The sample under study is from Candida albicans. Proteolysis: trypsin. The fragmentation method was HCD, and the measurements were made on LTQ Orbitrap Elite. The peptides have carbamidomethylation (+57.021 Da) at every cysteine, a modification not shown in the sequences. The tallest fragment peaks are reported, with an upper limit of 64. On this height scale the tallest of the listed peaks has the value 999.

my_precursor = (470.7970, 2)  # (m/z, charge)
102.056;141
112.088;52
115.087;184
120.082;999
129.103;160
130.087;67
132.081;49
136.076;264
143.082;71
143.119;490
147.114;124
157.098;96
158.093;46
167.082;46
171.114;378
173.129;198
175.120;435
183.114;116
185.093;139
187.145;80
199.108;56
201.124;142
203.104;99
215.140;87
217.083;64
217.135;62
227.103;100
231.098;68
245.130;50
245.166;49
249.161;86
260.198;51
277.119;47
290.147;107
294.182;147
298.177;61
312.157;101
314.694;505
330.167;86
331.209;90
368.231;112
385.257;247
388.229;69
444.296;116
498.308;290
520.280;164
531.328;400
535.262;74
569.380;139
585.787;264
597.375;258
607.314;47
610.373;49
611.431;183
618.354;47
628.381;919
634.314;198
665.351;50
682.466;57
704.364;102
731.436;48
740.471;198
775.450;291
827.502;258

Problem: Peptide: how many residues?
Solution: The peptide is 8 residues long.

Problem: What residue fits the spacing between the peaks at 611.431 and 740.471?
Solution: The distance between the peaks is 129.040, which fits the residue mass of glutamate (E), 129.043.

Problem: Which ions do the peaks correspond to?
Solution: 175.120 y1, 385.257 y3, 611.431 y5, 740.471 y6, 827.502 y7, 201.124 b2, 330.167 b3, 158.093 y1-NH3, 368.231 y3-NH3, 183.114 b2-H2O, 312.157 b3-H2O, 173.129 a2, 102.056 immonium E, 112.088 immonium R-NH3

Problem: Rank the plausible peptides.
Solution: LSEILPLR (almost certain)